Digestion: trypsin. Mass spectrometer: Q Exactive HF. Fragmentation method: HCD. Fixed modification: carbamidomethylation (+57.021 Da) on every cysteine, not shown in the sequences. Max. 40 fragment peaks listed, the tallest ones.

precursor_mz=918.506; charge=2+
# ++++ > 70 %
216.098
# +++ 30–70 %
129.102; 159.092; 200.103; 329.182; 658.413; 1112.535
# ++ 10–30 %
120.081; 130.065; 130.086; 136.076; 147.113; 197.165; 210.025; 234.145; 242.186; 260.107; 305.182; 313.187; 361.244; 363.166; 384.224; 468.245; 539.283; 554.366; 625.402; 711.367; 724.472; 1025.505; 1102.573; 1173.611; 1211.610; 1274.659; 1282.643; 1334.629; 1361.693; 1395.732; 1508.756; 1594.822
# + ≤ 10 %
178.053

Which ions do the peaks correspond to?
y1 +K: 147.11
y2 +S: 234.15
y3 +A: 305.18
y4 +Y: 468.25
y5 +A: 539.28
y7 +AT: 711.37
y9 +WQ: 1025.51
y10 +S: 1112.54
y11 +V: 1211.61
y12 +A: 1282.64
y13 +L: 1395.73
y15 +AQ: 1594.82
b2 +KI: 242.19
b5 +AQL: 554.37
b6 +A: 625.40
b7 +V: 724.47
y1-18: 129.10
y1-17: 130.09
int(AQ): 200.10
int(IAQ): 313.19
int(AQLA): 384.22
immonium Y: 136.08
immonium W: 159.09

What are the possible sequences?
KIAQLAVSWQATAYASK (0.99)

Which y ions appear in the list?
y1, y2, y3, y4, y5, y7, y9, y10, y11, y12, y13 and y15.

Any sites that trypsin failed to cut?
The peptide has 1, after K1.

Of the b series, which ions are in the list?
b2, b5, b6 and b7.